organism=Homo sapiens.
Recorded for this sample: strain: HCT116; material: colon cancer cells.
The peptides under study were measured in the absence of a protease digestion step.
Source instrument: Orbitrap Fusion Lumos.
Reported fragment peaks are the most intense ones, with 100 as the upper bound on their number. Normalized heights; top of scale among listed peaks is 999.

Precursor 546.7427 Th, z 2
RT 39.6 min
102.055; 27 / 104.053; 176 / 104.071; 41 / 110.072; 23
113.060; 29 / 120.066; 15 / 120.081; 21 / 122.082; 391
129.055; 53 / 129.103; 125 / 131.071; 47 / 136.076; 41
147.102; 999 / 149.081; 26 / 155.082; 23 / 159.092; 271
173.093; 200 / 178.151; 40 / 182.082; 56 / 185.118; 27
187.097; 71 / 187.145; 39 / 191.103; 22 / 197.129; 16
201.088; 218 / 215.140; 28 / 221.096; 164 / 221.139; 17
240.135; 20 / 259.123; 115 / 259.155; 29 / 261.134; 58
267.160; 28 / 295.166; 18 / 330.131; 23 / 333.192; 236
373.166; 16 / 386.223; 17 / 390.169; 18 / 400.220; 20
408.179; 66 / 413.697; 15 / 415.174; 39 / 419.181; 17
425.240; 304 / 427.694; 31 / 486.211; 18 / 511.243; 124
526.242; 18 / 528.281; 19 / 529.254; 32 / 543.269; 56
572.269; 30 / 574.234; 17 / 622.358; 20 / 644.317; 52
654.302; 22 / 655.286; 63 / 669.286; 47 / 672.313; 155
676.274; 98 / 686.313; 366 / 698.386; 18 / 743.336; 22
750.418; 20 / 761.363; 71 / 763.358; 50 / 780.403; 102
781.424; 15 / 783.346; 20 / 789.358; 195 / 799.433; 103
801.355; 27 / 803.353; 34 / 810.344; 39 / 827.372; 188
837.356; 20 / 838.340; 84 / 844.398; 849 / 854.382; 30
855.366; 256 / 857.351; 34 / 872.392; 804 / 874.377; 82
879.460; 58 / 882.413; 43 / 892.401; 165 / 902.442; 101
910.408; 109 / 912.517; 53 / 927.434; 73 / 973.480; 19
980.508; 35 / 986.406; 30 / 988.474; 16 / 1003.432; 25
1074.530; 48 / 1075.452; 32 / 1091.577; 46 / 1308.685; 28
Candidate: AEEKNNWMA, near certain
Modifications: none
Theoretical neutral mass: 1091.4706 Da
Backbone bonds with an ion: 6 of 8
Observed mass: 1091.471 Da
Residues whose order the peaks leave open: A1-E2, K4-N5
Peak annotations: 102.055 -> imm E, 104.053 -> imm M, 159.092 -> imm W, 173.093 -> a2, 201.088 -> b2, 221.096 -> y2, 330.131 -> b3, 415.174 -> int(NNW), 427.694 -> b7-H2O^2+, 543.269 -> int(KNNW), 572.269 -> b5, 669.286 -> b6-NH3, 686.313 -> b6, 763.358 -> y6, 844.398 -> a7, 854.382 -> b7-H2O, 855.366 -> b7-NH3, 872.392 -> b7, 892.401 -> y7, 986.406 -> b8-NH3, 1003.432 -> b8